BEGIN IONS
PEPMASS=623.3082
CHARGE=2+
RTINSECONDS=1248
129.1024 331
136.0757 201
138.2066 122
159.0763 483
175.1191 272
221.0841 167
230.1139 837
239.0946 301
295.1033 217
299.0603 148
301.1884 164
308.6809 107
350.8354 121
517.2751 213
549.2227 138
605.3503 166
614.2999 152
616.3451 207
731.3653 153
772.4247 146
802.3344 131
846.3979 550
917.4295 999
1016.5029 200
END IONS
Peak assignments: 917.4295 y(9), 230.1139 b(3), 846.3979 y(8), 159.0763 b(2), 175.1191 y(1), 517.2751 y(5), 616.3451 y(6), 1016.5029 y(10), 731.3653 y(7), 614.2999 p-H2O++
Candidate peptides:
#1 TGAVADDVAAQ[Deamidated]AR (95%)
Chemical formula: C50H84N16O21
Calculated monoisotopic mass: 1244.5997 Da
Error: +1.7 ppm
Matched intensity: 62%
Bond coverage: 8 of 12
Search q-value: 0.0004
Neutral mass: 1244.602 Da
Residues whose order the peaks leave open: T1-G2, A9-A12

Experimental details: The protease here was trypsin. Spectra from LTQ Orbitrap Elite, fragmentation method HCD.